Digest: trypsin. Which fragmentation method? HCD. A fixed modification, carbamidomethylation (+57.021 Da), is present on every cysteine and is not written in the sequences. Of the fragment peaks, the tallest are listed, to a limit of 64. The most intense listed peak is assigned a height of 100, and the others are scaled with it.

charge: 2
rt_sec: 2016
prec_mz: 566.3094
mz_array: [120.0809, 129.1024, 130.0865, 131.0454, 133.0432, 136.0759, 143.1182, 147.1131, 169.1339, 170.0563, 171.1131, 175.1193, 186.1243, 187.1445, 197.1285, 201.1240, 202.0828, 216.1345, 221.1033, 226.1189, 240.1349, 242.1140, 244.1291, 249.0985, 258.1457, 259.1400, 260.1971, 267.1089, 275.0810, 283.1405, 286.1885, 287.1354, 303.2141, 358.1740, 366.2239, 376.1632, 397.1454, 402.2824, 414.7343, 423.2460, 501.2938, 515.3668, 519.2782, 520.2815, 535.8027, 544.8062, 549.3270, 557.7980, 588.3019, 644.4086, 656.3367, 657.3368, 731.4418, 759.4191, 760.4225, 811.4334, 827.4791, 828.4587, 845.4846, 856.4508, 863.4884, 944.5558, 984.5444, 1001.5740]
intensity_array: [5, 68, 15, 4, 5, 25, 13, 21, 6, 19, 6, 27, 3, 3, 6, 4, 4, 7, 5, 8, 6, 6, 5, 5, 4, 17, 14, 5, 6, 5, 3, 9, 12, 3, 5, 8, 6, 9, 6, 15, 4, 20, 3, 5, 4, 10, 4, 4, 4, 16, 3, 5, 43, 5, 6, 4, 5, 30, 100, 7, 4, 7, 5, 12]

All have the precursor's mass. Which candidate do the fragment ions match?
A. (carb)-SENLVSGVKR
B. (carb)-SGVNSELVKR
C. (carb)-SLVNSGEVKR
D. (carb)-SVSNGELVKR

B, which is (carb)-SGVNSELVKR. Match counts for b and y ions: 6 for A, 14 for B, 7 for C and 8 for D.

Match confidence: 99%
Interpreted peaks: 175.1193 [y1], 303.2141 [y2], 402.2824 [y3], 515.3668 [y4], 644.4086 [y5], 731.4418 [y6], 366.2239 [y6++], 845.4846 [y7], 423.2460 [y7++], 944.5558 [y8], 1001.5740 [y9], 501.2938 [y9++], 131.0454 [b1], 287.1354 [b3], 286.1885 [y2-NH3], 827.4791 [y7-H2O], 828.4587 [y7-NH3], 414.7343 [y7-NH3++], 984.5444 [y9-NH3], 170.0563 [b2-H2O], 259.1400 [a3], 557.7980 [precursor-NH3++], 202.0828 [NS internal], 358.1740 [GVNS internal]